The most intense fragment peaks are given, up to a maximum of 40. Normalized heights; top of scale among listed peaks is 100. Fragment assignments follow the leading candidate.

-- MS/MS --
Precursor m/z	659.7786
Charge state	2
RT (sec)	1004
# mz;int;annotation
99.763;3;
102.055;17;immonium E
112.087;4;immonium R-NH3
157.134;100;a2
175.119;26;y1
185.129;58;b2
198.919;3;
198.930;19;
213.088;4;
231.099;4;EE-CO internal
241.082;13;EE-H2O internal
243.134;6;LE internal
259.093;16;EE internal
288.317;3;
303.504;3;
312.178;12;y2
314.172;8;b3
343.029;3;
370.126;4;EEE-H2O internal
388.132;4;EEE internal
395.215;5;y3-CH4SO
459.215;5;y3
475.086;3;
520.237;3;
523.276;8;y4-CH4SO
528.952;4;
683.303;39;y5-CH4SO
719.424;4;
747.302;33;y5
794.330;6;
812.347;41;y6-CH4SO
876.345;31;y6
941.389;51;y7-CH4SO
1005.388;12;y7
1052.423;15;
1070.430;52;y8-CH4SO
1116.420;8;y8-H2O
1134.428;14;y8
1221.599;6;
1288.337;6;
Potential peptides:
* ALEEEC(+57.02)QM(+15.99)HR, almost certain
Mods: carbamidomethylation on C6 and oxidation on M8
Molecular formula: C51H83N17O20S2
Monoisotopic mass: 1317.5442 Da
Precursor error: -1.2 ppm
Share of listed intensity explained: 87%
Backbone bonds with an ion: 7 of 9
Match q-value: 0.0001
Protein: Spectrin beta chain (A0A3Q0KNV9)
Location: 686-695

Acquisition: This sample is of Schistosoma mansoni origin. Experimental condition: material: esophageal fragment; time: adult, 45 days after mouse infection. The digestion used trypsin.